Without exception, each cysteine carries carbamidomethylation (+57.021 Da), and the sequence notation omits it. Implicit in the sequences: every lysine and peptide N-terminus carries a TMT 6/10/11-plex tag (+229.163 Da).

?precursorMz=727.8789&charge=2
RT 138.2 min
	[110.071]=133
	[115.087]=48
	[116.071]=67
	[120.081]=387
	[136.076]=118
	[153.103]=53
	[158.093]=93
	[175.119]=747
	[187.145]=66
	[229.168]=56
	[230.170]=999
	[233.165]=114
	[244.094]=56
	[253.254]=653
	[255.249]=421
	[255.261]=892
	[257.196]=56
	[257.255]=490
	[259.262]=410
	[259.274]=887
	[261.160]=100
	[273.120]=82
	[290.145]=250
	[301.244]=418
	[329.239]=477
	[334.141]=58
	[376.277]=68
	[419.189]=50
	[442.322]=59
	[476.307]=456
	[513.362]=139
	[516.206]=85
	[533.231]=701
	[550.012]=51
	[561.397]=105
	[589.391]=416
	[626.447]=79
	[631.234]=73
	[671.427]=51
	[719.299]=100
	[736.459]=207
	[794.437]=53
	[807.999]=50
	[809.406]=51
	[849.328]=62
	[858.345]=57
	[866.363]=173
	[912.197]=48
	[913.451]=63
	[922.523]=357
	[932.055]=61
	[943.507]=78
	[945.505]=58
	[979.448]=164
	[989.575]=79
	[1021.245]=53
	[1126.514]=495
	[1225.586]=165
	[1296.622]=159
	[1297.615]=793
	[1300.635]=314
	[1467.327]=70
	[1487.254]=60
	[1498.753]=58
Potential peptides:
1. VFLFADNEDR | 99%
Formula: C63[13C]4H100N15[15N]O20 | Theoretical neutral mass: 1453.7404 Da | Mass error: +1.9 ppm | Intensity explained: 51% | Cleavages seen: 8 of 9 | From protein: Vacuolar protein sorting-associated protein VTA1 (MGAL_10B087172, A0A8B6E371) | Measured neutral mass: 1453.743 Da | Residues the ladder does not order: A5-D6
Fragment matches:
175.119	y1
290.145	y2
419.189	y3
533.231	y4
719.299	y6
866.363	y7
979.448	y8
1126.514	y9
329.239	b1
476.307	b2
589.391	b3
736.459	b4
922.523	b6
158.093	y1-NH3
273.120	y2-NH3
516.206	y4-NH3
631.234	y5-NH3
849.328	y7-NH3
301.244	a1
561.397	a3
233.165	internal-FL-CO
244.094	internal-NE
261.160	internal-FL
334.141	internal-FAD
120.081	immonium F
230.170	tag ion

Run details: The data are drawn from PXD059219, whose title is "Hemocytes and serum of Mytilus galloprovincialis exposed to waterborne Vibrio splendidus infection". Sample from Mytilus galloprovincialis. Conditions of this sample: run type: fraction series; material: hemocytes; tmt mix: 5 control and 5 Vibrio splendidus infected pools; fraction: high pH fraction 5. Protein cleavage by trypsin. Run on LTQ Orbitrap Elite.